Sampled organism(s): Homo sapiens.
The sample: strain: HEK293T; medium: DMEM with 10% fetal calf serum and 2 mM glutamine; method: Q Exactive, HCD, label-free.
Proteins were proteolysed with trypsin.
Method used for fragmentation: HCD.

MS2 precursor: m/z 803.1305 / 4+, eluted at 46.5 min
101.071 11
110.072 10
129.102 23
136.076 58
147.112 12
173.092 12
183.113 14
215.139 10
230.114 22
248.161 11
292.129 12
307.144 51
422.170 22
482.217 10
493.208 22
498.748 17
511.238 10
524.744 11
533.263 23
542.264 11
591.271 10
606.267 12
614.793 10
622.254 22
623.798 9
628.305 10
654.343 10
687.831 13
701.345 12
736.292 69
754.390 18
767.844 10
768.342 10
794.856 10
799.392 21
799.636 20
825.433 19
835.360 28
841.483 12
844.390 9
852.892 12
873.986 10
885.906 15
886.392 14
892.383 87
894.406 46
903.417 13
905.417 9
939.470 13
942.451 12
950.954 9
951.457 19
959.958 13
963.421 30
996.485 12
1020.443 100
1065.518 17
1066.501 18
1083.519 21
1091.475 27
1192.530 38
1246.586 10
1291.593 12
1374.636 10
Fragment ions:
101.071 imm. Q
110.072 imm. H
129.102 y1-H2O
136.076 imm. Y
147.112 y1
173.092 int TA
215.139 int TL
230.114 int TAG
292.129 int YQ
307.144 y2
422.170 y3
482.217 y9^2+
493.208 y4
498.748 b10^2+
533.263 b11-H2O^2+
542.264 b11^2+
614.793 b12-H2O^2+
622.254 y5
623.798 b12^2+
687.831 b13^2+
736.292 y6
754.390 b7
767.844 b14^2+
768.342 b14^2+ iso1
794.856 b15-NH3^2+
825.433 b8
835.360 y7
844.390 b16-NH3^2+
852.892 b16^2+
892.383 y8
894.406 b17-H2O^2+
903.417 b17^2+
939.470 b9
950.954 b18-H2O^2+
951.457 b18-NH3^2+
959.958 b18^2+
963.421 y9
996.485 b10
1020.443 y10
1065.518 b11-H2O
1066.501 b11-NH3
1083.519 b11
1091.475 y11
1192.530 y12
1246.586 b12
1291.593 y13
1374.636 b13
Best hit: TPLHYAAANGSYQC[+57.0215]AVTLVTAGAGVNEADC[+57.0215]K - 99%
Modified residues: carbamidomethylation on C14 and carbamidomethylation on C30; Elemental formula: C136H213N39O47S2; Error: +0.4 ppm; Share of listed intensity explained: 83%; Bonds covered: 23 of 30; Source protein: Serine/threonine-protein phosphatase 6 regulatory ankyrin repeat subunit C (ANKRD52, Q8NB46); Location: 458-488; Organism: Homo sapiens; Precursor neutral mass: 3208.493 Da